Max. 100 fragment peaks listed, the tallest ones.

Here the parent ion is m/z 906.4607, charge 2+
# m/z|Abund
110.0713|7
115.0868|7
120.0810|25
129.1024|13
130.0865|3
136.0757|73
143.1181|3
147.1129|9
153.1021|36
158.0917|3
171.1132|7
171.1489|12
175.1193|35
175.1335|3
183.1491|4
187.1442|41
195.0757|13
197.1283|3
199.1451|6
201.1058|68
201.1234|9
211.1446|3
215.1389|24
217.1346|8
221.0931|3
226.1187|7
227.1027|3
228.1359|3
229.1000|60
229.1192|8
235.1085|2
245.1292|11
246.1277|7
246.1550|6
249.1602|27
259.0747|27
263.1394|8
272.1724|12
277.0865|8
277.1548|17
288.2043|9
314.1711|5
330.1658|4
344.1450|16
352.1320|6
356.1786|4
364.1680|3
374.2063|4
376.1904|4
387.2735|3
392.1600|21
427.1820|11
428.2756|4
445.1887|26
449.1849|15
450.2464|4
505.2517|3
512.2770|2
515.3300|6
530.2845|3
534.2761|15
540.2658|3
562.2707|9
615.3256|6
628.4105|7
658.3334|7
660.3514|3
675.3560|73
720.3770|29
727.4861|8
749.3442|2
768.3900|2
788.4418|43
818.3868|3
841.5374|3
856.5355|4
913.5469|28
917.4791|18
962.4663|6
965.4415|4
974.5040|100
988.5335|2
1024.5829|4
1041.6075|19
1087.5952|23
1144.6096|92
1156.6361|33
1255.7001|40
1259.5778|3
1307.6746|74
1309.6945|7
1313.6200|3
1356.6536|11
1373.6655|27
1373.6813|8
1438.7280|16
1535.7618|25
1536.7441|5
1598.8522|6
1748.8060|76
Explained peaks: 175.12 y1 +R | 246.16 y2 +A | 450.25 y4 +GF | 675.36 y6 +PQ | 788.44 y7 +L | 917.48 y8 +E | 974.50 y9 +G | 1087.60 y10 +L | 1144.61 y11 +G | 1307.67 y12 +Y | 1438.73 y13 +M | 1535.76 y14 +P | 768.39 y14++ | 277.15 b2 +LY | 374.21 b3 +P | 505.25 b4 +M | 158.09 y1-NH3 | 658.33 y6-NH3 | 249.16 a2 | 143.12 internal-GL-CO | 171.11 internal-GL | 183.15 internal-LP-CO | 201.11 internal-PM-CO | 211.14 internal-LP | 221.09 internal-YG | 226.12 internal-PQ | 228.14 internal-GLG | 229.10 internal-PM | 352.13 internal-MYG | 449.18 internal-PMYG | 562.27 internal-PMYGL | 120.08 F immonium | 136.08 Y immonium
Peptide call: LYPMYGLGELPQGFAR (99%)
Molecular formula: C85H126N20O22S
Theoretical neutral mass: 1810.9076 Da
Error: -0.4 ppm
Matched intensity: 53%
Backbone bonds with an ion: 12 of 15
Termini: one end was not made by the enzyme
Order taken from the database: L1-Y2, P11-Q12, G13-F14

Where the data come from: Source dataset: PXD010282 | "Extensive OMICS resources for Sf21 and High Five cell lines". The study's record names Spodoptera frugiperda and Trichoplusia ni. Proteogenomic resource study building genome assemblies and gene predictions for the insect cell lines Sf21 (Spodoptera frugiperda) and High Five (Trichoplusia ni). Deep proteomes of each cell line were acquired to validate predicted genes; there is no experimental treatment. Sample conditions: strain: Sf21; material: cells; extract: tryptic peptides, high pH reversed-phase prefractionated; method: MaxQuant Andromeda peak list, HCD FTMS. Proteins were digested with trypsin. Fragment m/z values are singly charged equivalents where a charge could be assigned, and as recorded otherwise.